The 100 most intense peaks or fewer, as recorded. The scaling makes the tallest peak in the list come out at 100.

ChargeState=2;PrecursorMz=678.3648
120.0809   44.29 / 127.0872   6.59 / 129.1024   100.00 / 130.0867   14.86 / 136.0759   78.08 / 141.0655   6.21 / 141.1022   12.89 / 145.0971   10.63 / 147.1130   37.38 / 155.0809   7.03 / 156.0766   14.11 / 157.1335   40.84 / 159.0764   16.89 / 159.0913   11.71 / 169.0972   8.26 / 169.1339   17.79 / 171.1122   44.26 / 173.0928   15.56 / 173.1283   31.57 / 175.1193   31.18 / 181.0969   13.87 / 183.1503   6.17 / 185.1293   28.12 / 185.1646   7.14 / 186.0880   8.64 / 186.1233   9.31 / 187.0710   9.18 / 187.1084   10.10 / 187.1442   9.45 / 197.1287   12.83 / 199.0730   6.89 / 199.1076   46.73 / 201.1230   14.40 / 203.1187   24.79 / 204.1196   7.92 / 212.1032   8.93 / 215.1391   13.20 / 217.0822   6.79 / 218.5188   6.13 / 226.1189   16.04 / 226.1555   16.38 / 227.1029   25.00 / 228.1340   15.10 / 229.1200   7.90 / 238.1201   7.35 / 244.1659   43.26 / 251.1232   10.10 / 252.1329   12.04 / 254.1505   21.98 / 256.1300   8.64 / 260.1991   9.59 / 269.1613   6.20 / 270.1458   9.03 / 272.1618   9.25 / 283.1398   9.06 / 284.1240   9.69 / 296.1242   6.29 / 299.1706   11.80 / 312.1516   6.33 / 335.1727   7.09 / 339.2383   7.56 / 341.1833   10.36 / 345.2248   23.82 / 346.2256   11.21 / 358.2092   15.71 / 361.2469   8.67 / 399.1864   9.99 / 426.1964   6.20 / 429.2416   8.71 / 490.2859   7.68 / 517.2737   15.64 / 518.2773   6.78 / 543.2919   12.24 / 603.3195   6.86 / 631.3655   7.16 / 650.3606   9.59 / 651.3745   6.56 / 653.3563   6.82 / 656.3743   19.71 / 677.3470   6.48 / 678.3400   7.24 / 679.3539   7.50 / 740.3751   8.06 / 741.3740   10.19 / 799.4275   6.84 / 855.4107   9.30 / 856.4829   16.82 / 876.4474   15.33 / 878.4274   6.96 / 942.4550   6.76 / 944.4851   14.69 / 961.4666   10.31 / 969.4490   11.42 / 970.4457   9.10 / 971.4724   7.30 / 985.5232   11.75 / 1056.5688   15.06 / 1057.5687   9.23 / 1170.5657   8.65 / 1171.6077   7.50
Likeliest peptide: TPTAESLLNANPK
Estimated probability: 0.99
Next best: n/a
Modified residues: none
Molecular formula: C58H98N16O21
Monoisotopic mass: 1354.7092 Da
Error: +4.3 ppm
Intensity explained: 34%
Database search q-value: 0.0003
Ions assigned: 147.1130: y1, 244.1659: y2, 358.2092: y3, 429.2416: y4, 543.2919: y5, 656.3743: y6, 856.4829: y8, 985.5232: y9, 1056.5688: y10, 199.1076: b2, 129.1024: y1-H2O, 130.0867: y1-NH3, 226.1555: y2-H2O, 341.1833: y3-NH3, 181.0969: b2-H2O, 171.1122: a2, 272.1618: a3, 252.1329: int PTA-H2O, 270.1458: int PTA, 283.1398: int ANP, 299.1706: int LNA, 399.1864: int PTAE, 1057.5687: y10 iso1

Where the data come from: The sample: material: conidial surface peptides (trypsin shaving); medium: potato dextrose agar. Proteins were cut into peptides with trypsin. Instrument for these spectra: Q Exactive HF.